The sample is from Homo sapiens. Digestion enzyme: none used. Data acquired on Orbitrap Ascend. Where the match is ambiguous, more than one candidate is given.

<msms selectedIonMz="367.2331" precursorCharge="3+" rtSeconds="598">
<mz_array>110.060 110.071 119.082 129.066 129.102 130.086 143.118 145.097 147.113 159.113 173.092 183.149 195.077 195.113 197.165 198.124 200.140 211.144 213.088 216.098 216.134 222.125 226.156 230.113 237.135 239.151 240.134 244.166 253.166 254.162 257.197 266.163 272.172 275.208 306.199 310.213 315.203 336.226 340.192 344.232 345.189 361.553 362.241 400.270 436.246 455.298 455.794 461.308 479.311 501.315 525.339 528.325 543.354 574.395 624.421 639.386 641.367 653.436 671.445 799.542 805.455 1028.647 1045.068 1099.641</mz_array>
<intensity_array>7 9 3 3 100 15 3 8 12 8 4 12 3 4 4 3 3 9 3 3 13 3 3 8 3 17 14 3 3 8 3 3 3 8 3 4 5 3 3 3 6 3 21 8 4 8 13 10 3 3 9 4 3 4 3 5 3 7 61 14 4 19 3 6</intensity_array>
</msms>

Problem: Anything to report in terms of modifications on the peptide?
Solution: No, none to report.

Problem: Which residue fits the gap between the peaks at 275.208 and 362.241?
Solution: The match is serine (S): gap 87.033, residue mass 87.032.

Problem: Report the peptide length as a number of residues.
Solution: 10 residues.

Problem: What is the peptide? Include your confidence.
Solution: ATQKPLVSKK (0.99)

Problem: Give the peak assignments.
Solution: 147.113 y1 | 275.208 y2 | 362.241 y3 | 461.308 y4 | 574.395 y5 | 671.445 y6 | 336.226 y6++ | 799.542 y7 | 400.270 y7++ | 1028.647 y9 | 173.092 b2 | 639.386 b6 | 129.102 y1-H2O | 130.086 y1-NH3 | 257.197 y2-H2O | 344.232 y3-H2O | 653.436 y6-H2O | 455.298 y8-H2O++ | 455.794 y8-NH3++ | 145.097 a2 | 183.149 int. PL-CO | 198.124 int. SK-H2O | 211.144 int. PL | 216.134 int. SK | 226.156 int. KP | 230.113 int. TQ | 310.213 int. PLV | 315.203 int. VSK | 525.339 int. PLVSK

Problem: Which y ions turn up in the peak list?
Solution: y1, y2, y3, y4, y5, y6, y7 and y9.

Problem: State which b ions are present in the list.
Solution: b2 and b6.

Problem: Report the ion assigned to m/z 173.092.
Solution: At m/z 173.092: b2, corresponding to the first 2 residues (AT), charge 1+.